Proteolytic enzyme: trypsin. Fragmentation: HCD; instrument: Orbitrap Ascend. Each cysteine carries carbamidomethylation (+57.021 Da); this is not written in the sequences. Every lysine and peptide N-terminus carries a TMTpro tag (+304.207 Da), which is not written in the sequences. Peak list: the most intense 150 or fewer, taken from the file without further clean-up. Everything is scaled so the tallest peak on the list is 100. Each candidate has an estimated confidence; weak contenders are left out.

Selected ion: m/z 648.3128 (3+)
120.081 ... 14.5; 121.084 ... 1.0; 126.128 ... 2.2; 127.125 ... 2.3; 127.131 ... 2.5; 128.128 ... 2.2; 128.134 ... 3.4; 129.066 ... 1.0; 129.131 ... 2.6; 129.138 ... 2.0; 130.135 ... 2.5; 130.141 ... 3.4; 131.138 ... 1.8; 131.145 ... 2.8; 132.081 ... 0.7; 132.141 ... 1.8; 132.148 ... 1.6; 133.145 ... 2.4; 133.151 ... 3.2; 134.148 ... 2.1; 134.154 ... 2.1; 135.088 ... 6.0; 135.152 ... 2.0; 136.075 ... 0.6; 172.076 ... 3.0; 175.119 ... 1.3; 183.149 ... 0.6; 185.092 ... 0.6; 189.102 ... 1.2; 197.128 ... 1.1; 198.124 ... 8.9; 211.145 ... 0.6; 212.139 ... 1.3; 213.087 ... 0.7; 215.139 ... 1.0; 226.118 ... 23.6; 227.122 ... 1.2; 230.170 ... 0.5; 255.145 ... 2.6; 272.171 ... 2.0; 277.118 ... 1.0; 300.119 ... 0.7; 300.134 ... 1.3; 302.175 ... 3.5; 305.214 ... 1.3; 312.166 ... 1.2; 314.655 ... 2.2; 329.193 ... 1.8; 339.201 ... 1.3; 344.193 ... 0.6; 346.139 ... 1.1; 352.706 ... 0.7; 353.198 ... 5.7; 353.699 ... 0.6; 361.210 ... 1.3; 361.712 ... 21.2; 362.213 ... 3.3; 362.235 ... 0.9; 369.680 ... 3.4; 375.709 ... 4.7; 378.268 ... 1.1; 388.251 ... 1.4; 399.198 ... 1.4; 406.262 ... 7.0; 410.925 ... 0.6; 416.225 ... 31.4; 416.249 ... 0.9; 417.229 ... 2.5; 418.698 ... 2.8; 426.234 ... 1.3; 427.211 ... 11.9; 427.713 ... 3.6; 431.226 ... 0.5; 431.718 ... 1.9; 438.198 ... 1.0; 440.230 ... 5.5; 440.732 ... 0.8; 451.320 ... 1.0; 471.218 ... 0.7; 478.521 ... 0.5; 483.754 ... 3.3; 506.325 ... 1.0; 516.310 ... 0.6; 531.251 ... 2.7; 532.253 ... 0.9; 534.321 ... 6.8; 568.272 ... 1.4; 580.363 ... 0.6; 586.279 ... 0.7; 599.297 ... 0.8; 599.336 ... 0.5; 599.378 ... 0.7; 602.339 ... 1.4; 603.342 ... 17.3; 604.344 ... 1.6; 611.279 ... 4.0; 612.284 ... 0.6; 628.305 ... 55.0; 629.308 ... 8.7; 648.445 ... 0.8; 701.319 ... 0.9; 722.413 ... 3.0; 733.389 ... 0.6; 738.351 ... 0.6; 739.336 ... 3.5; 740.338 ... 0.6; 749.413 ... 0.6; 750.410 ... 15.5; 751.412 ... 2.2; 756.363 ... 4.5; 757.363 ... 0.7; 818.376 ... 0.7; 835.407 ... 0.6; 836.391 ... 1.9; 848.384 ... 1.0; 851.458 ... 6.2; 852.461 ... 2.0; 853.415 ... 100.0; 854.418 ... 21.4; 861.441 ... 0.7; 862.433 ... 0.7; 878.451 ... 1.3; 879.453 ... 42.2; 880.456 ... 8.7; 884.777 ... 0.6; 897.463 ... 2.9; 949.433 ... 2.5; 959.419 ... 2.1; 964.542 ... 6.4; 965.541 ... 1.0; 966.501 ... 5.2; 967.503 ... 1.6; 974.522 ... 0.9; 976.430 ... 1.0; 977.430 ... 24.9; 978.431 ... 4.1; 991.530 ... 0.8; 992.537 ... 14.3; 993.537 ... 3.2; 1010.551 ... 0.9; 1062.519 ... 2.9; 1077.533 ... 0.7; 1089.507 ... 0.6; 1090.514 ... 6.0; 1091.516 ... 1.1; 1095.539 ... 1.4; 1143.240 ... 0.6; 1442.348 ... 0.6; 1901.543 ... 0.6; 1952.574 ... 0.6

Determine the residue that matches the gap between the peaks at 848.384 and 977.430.
The two peaks differ by 129.046; this matches glutamate (E), residue mass 129.043.

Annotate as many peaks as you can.
853.415 [y8] | 628.305 [y6] | 879.453 [b5-H3PO4] | 416.225 [y4] | 977.430 [b5] | 226.118 [internal PQ] | 854.418 [y8 isotope] | 603.342 [b3-H3PO4] | 750.410 [b4-H3PO4] | 120.081 [imm(F)] | 992.537 [b6-H3PO4] | 427.211 [y8++] | 198.124 [internal PQ-CO] | 880.456 [b5-H3PO4 isotope] | 629.308 [y6 isotope] | 406.262 [b1] | 534.321 [b2] | 1090.514 [b6] | 966.501 [y9] | 756.363 [y7] | 978.431 [b5 isotope] | 611.279 [y6-NH3] | 427.713 [y8++ isotope] | 739.336 [y7-NH3] | 130.141 [tag reporter] | 128.134 [tag reporter] | 369.680 [y7-H2O++] | 483.754 [y9++] | 993.537 [b6-H3PO4 isotope] | 133.151 [tag reporter] | 1062.519 [a6] | 131.145 [tag reporter] | 418.698 [y8-NH3++] | 531.251 [y5] | 129.131 [tag reporter] | 255.145 [y2-NH3] | 130.135 [tag reporter] | 127.131 [tag reporter] | 417.229 [y4 isotope] | 949.433 [a5] | 133.145 [tag reporter] | 127.125 [tag reporter] | 314.655 [y6++] | 128.128 [tag reporter] | 751.412 [b4-H3PO4 isotope] | 126.128 [tag reporter] | 134.148 [tag reporter] | 959.419 [b5-H2O] | 134.154 [tag reporter] | 135.152 [tag reporter] | 129.138 [tag reporter] | 272.171 [y2] | 836.391 [y8-NH3] | 132.141 [tag reporter] | 329.193 [y3] | 131.138 [tag reporter] | 604.344 [b3-H3PO4 isotope] | 132.148 [tag reporter] | 967.503 [y9 isotope] | 399.198 [y4-NH3] | 1095.539 [y10] | 175.119 [y1] | 305.214 [whole tag] | 339.201 [internal IPQ] | 312.166 [y3-NH3] | 227.122 [internal PQ isotope] | 1091.516 [b6 isotope] | 378.268 [a1] | 848.384 [b4] | 121.084 [imm(F) isotope] | 438.198 [internal PQPD] | 277.118 [internal FE] | 506.325 [a2] | 701.319 [b3] | 532.253 [y5 isotope] | 1077.533 [y10-H2O] | 300.119 [internal PDS] | 213.087 [internal PD] | 757.363 [y7 isotope] | 185.092 [internal PD-CO] | 183.149 [internal IP-CO] | 516.310 [b2-H2O] | 738.351 [y7-H2O] | 835.407 [y8-H2O] | 612.284 [y6-NH3 isotope] | 740.338 [y7-NH3 isotope] | 211.145 [internal IP]

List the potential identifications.
TQS(+79.97)FEIPQPDSGPR
ID confidence: near certain

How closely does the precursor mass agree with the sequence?
The calculated value is m/z 648.3125, and the resulting error is +0.4 ppm.

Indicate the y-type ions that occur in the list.
y1, y2, y3, y4, y5, y6, y7, y8, y9 and y10.